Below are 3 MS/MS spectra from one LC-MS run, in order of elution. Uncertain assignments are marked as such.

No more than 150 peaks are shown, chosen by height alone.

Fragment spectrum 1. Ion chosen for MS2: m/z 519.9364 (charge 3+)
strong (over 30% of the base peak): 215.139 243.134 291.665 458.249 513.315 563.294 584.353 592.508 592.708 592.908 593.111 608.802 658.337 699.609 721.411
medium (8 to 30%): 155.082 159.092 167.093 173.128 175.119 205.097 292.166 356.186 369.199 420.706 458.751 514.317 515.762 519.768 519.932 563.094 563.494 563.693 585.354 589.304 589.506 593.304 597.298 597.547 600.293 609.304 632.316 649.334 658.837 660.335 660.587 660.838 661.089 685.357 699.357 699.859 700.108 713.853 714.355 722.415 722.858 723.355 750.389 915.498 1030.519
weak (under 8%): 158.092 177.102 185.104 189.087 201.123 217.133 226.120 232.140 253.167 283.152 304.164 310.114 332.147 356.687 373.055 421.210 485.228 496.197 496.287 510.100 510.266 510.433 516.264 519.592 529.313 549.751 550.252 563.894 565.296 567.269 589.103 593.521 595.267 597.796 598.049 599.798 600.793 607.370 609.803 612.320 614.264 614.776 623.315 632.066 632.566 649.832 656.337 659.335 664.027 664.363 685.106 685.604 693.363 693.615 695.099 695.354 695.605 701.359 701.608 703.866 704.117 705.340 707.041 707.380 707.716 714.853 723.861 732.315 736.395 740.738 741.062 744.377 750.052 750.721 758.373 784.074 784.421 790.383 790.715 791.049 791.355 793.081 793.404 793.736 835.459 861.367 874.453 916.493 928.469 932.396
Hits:
  IEVWDH[+57.0215]HAPQLR | 75%
Annotation: 721.411 y6 | 513.315 y4 | 584.353 y5 | 458.249 y7++ | 658.337 y10++ | 215.139 a2 | 608.802 y9++ | 243.134 b2 | 722.858 y11++ | 658.837 y10++ 13C | 175.119 y1 | 609.304 y9++ 13C | 713.853 y11-H2O++ | 723.355 y11++ 13C | 722.415 y6 13C | 515.762 y8++ | 458.751 y7++ 13C | 1030.519 y8 | 585.354 y5 13C | 159.092 imm. W | 600.293 y9-NH3++ | 915.498 y7 | 714.355 y11-H2O++ 13C | 514.317 y4 13C | 649.334 y10-H2O++ | 496.287 y4-NH3 | 516.264 y8++ 13C | 659.335 y10++ 13C2 | 609.803 y9++ 13C2 | 649.832 y10-H2O++ 13C | 599.798 y9-H2O++ | 723.861 y11++ 13C2 | 496.197 internal-WDH[+57.0215] | 714.853 y11-H2O++ 13C2 | 600.793 y9-NH3++ 13C | 595.267 internal-VWDH[+57.0215] | 158.092 y1-NH3

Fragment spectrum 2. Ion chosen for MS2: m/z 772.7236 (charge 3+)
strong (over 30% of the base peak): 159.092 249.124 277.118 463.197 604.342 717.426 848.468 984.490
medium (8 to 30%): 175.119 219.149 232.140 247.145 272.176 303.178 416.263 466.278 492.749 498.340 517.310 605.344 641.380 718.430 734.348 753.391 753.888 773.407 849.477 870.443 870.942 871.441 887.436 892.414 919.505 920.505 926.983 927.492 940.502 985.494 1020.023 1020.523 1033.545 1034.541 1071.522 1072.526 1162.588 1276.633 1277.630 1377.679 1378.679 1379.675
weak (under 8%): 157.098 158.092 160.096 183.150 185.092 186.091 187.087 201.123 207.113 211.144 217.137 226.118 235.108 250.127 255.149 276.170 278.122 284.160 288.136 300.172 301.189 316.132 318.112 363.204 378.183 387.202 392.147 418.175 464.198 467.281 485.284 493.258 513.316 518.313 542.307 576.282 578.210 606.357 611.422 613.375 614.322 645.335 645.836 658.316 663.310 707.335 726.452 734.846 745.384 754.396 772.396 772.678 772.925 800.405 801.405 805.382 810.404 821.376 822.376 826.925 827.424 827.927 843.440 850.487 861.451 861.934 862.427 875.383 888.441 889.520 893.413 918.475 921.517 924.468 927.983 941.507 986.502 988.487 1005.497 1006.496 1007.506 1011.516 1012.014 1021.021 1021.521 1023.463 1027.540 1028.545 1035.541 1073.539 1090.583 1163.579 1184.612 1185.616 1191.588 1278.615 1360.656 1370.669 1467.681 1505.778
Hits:
  FEWISFKTNENAMISTLAGR isolated at M+1 | 99%
Bonds covered: 18 of 19
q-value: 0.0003
Annotation: 604.342 y6 | 159.092 imm. W | 717.426 y7 | 249.124 a2 | 277.118 b2 | 848.468 y8 | 463.197 b3 | 919.505 y9 | 272.176 internal-WI-CO | 605.344 y6 13C | 1377.679 y13 | 870.942 y16++ 13C | 718.430 y7 13C | 517.310 y5 | 870.443 y16++ | 849.477 y8 13C | 1378.679 y13 13C | 1033.545 y10 | 753.391 y14++ | 1020.523 y18++ 13C | 303.178 y3 | 920.505 y9 13C | 1276.633 y12 | 175.119 y1 | 753.888 y14++ 13C | 1034.541 y10 13C | 1020.023 y18++ | 416.263 y4 | 1277.630 y12 13C | 926.983 y17++ | 871.441 y16++ 13C2 | 734.348 b12++ | 927.492 y17++ 13C | 1162.588 y11 | 1379.675 y13 13C2 | 232.140 y2 | 1021.021 y18++ 13C2 | 300.172 internal-WI | 464.198 b3 13C | 826.925 y15++ | 827.424 y15++ 13C | 160.096 imm. W 13C | 861.934 y16-NH3++ | 276.170 internal-FK | 576.282 b4 | 250.127 a2 13C | 1011.516 y18-NH3++ | 754.396 y14++ 13C2 | 918.475 y17-NH3++ | 1360.656 y13-NH3 | 201.123 internal-IS | 235.108 internal-SF | 850.487 y8 13C2 | 278.122 b2 13C | 1021.521 y18++ 13C3 | 1505.778 y14 | 734.846 b12++ 13C | 158.092 y1-NH3 | 207.113 internal-SF-CO | 518.313 y5 13C | 387.202 internal-WIS | 1012.014 y18-NH3++ 13C | 363.204 internal-SFK | 921.517 y9 13C2 | 316.132 internal-EW | 1035.541 y10 13C2 | 1467.681 b12 | 663.310 b5 | 288.136 internal-EW-CO | 827.927 y15++ 13C2

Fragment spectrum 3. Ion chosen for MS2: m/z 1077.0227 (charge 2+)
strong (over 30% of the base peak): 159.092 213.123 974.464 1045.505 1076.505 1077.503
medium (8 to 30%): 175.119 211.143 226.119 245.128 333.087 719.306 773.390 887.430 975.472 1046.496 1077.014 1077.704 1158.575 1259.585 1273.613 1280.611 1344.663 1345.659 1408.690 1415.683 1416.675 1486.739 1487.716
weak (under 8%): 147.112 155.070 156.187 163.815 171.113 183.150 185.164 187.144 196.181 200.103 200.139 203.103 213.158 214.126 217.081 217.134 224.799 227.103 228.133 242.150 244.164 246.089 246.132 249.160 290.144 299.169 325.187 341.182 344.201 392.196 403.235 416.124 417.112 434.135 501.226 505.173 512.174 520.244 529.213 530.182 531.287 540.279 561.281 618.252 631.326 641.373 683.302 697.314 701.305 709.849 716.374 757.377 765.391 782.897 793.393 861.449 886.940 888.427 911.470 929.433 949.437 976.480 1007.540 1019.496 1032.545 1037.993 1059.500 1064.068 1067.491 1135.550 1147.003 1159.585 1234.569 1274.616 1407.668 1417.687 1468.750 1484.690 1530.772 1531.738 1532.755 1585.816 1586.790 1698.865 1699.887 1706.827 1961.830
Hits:
  MNAEGAAVQGSGWVWFGLDR isolated at M+2 | 40%
Annotation: 159.092 imm. W | 175.119 y1 | 793.393 y6 | 1067.491 precursor-NH3++ | 1407.668 y12 | 1135.550 y9 | 403.235 y3 | 290.144 y2 | 246.089 b2

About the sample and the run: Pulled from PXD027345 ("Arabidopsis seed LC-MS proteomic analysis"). The sample was prepared from Arabidopsis thaliana. Recorded for this sample: strain: Columbia-0; material: germinating seeds; genotype: wild type; extract: total protein, chloroform/methanol precipitation, tryptic digest. Enzyme used for proteolysis: trypsin. MS2 spectra: HCD, acquired on Q Exactive HF.